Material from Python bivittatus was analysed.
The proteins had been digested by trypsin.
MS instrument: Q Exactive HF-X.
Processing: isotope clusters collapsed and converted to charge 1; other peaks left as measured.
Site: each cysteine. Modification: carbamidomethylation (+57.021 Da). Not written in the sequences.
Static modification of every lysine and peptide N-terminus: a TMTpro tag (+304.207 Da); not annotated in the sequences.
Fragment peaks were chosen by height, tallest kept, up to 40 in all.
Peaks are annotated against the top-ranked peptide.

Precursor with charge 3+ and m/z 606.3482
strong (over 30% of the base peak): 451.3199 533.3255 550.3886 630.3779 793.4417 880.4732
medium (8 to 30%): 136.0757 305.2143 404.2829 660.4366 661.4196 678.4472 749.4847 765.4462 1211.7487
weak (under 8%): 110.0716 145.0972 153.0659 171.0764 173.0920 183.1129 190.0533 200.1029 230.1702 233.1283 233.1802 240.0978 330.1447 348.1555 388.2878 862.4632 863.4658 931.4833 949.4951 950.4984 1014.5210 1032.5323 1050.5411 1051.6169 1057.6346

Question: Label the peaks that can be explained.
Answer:
m/z 136.0757: imm. Y
m/z 145.0972: int TA-28
m/z 173.0920: int TA
m/z 200.1029: int AQ
m/z 305.2143: cleaved tag
m/z 330.1447: int PYS-18
m/z 348.1555: int PYS
m/z 404.2829: b1
m/z 451.3199: y1
m/z 533.3255: b2
m/z 550.3886: y2
m/z 630.3779: b3
m/z 660.4366: y3-18
m/z 661.4196: y3-17
m/z 678.4472: y3
m/z 749.4847: y4
m/z 765.4462: a4
m/z 793.4417: b4
m/z 862.4632: b5-18
m/z 880.4732: b5
m/z 949.4951: b6-18
m/z 1050.5411: b7-18

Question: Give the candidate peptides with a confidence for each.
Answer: VEPYSSTAQVK (0.99)

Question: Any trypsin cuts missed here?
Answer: None were missed.

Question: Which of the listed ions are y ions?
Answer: y1, y2, y3 and y4.